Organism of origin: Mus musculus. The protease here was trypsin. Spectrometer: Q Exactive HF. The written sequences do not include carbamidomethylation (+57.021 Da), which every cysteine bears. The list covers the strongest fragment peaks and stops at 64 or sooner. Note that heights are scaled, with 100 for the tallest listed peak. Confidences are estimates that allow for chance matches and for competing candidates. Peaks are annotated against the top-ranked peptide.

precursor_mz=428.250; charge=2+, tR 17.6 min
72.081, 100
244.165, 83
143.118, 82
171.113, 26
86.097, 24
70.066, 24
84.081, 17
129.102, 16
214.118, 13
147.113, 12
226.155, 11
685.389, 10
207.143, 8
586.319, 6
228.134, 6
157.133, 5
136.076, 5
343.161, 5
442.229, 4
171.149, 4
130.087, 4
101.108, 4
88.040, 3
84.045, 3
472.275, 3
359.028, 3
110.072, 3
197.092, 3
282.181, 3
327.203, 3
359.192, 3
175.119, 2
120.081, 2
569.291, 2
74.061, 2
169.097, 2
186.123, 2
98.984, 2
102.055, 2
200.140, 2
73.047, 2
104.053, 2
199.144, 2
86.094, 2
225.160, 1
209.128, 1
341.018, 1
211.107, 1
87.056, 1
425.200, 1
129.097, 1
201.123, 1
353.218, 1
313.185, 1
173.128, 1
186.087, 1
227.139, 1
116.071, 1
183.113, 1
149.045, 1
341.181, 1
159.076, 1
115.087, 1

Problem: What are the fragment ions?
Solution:
147.113: y1
244.165: y2
359.192: y3
472.275: y4
586.319: y5
685.389: y6
171.113: b2
129.102: y1-H2O
130.087: y1-NH3
226.155: y2-H2O
227.139: y2-NH3
341.181: y3-H2O
569.291: y5-NH3
143.118: a2
171.149: internal VV-CO
186.123: internal VN-CO
199.144: internal VV
200.140: internal NL-CO
214.118: internal VN
228.134: internal NL
313.185: internal VVN
327.203: internal VNL
343.161: internal NLD
442.229: internal VNLD
70.066: immonium P
72.081: immonium V
84.081: immonium K-NH3
86.097: immonium L/I
87.056: immonium N
88.040: immonium D
101.108: immonium K

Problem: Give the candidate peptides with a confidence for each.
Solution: AVVNLDPK
Confidence: very strong
Other contenders: none

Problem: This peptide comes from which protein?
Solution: Low affinity immunoglobulin gamma Fc region receptor III-A (Fcgr4, A0A0B4J1G0), residues 25 to 32.

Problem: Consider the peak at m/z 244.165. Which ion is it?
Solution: That's y2 at m/z 244.165, in other words the last 2 residues (PK), charge 1+.

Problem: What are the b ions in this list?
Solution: b2.